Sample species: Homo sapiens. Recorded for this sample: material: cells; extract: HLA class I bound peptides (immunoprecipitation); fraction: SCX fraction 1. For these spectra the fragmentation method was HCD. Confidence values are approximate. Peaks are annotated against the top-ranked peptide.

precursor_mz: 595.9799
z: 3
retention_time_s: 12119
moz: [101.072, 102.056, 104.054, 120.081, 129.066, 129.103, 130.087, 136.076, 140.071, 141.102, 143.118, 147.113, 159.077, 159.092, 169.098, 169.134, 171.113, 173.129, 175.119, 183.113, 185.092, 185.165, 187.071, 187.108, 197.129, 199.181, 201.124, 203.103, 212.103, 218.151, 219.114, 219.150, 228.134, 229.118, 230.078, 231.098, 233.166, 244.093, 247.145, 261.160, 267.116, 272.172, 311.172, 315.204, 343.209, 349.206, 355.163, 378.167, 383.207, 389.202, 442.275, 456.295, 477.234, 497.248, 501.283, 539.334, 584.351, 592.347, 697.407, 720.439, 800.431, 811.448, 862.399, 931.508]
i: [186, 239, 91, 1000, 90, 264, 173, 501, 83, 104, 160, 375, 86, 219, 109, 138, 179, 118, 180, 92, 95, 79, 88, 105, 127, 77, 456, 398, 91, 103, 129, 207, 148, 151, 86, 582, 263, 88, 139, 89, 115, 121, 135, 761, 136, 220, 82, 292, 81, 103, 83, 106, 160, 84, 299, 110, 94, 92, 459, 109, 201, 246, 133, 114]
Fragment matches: 147.113 y1, 218.151 y2, 315.204 y3, 501.283 y4, 697.407 y6, 349.206 y6^2+, 811.448 y7, 231.098 b2, 378.167 b3, 477.234 b4, 862.399 b8, 129.103 y1-H2O, 130.087 y1-NH3, 201.124 y2-NH3, 203.103 a2, 141.102 PA-CO internal, 143.118 GL-CO internal, 169.098 PA internal, 169.134 PV-CO internal, 171.113 GL internal, 197.129 PV internal, 212.103 NP internal, 219.150 FV-CO internal, 228.134 LN internal, 230.078 DN internal, 247.145 FV internal, 311.172 NPV internal, 383.207 PVW internal, 497.248 NPVW internal, 102.056 imm. E, 120.081 imm. F, 159.092 imm. W
Putative peptide: TEFVVDNGLNPVWPAK
Confidence: high, 99%
Calculated monoisotopic mass: 1784.9097 Da
Share of listed intensity explained: 67%
Bond coverage: 10 of 15
Protein: 1-phosphatidylinositol 4,5-bisphosphate phosphodiesterase gamma-1 (PLCG1, P19174)
Protein positions: 1128-1143
Organism: Homo sapiens
Observed mass: 1784.918 Da
Residues the ladder does not order: T1-E2, V5-G8, P11-V12